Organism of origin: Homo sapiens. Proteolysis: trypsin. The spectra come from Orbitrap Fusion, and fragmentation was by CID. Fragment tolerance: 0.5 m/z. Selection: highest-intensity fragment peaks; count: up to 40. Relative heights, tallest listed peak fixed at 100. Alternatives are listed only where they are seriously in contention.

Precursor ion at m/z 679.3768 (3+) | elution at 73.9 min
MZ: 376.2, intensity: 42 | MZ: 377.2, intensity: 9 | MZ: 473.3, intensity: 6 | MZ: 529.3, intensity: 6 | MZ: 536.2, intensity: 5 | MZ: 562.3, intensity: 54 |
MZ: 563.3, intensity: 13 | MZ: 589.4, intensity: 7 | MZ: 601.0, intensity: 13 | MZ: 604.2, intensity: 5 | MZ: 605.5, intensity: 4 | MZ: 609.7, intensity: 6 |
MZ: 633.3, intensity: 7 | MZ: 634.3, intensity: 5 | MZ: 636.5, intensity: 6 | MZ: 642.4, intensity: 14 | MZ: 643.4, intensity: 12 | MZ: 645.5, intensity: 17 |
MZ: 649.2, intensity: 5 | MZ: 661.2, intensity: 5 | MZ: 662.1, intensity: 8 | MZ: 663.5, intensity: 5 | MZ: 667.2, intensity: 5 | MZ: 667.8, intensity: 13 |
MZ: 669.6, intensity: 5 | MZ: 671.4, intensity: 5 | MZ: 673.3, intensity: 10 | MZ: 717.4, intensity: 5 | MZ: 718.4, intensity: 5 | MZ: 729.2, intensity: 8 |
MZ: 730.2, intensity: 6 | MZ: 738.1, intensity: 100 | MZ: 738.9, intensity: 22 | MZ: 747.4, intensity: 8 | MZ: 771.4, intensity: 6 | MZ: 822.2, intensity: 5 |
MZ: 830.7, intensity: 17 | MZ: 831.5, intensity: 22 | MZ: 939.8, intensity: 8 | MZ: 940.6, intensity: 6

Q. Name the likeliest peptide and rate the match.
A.
1. (+229.16)-WLLTSGTTEANAWK(+229.16) [99%]

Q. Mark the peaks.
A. 376.2: y1+; 562.3: y2+; 633.3: y3+; 747.4: y4+; 529.3: b2+; 642.4: b3+; 645.5: b10++; 738.1: b12++; 830.7: b13++; 601.0: b9-H2O++; 673.3: precursor-H2O+++; 377.2: y1+ isotope; 563.3: y2+ isotope